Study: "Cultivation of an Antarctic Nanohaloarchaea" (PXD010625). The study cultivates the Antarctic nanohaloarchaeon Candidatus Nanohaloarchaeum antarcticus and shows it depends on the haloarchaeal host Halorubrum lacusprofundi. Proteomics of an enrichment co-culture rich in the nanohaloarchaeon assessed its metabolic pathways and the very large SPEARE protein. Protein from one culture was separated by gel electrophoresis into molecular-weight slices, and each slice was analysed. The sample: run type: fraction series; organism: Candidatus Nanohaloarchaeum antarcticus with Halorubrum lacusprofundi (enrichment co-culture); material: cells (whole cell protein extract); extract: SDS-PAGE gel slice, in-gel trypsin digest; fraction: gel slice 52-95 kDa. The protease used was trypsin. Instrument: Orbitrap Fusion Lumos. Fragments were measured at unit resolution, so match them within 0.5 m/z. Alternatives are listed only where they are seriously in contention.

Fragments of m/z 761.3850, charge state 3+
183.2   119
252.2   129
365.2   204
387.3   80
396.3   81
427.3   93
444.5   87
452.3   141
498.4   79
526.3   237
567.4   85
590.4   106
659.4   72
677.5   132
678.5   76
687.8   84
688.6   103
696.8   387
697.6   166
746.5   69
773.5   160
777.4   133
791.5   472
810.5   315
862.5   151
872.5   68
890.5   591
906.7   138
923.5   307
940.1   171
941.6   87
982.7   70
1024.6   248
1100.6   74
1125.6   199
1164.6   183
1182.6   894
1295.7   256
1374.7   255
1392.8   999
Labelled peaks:
- y4, 452.3
- y5 +D, 567.4
- y7 +NE, 810.5
- y8 +L, 923.5
- y9 +T, 1024.6
- y10 +T, 1125.6
- y11 +G, 1182.6
- y12 +I, 1295.7
- y13 +P, 1392.8
- y13^2, 696.8
- y14^2 +V, 746.5
- b3 +GGH, 252.2
- b4 +I, 365.2
- b4^2, 183.2
- b7 +PGA, 590.4
- b8 +S, 677.5
- b9 +N, 791.5
- b9^2, 396.3
- b10 +V, 890.5
- b12 +PI, 1100.6
- y11-18, 1164.6
- y13-18, 1374.7
- b8-18, 659.4
- b9-18, 773.5
- b10-18, 872.5
- a10, 862.5
- b8+i, 678.5
Peptide call: GGHIPGASNVPIGTTLNEDGTFK
Estimated probability: 99%
Not ruled out: none found
Modified residues: none | Monoisotopic mass: 2281.1339 Da | Error: -0.3 ppm | Intensity explained: 82% | Backbone bonds with an ion: 14 of 22 | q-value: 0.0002 | Neutral mass: 2281.133 Da | Order not shown by the fragments: G1-H3, P5-A7, N17-E18, G20-K23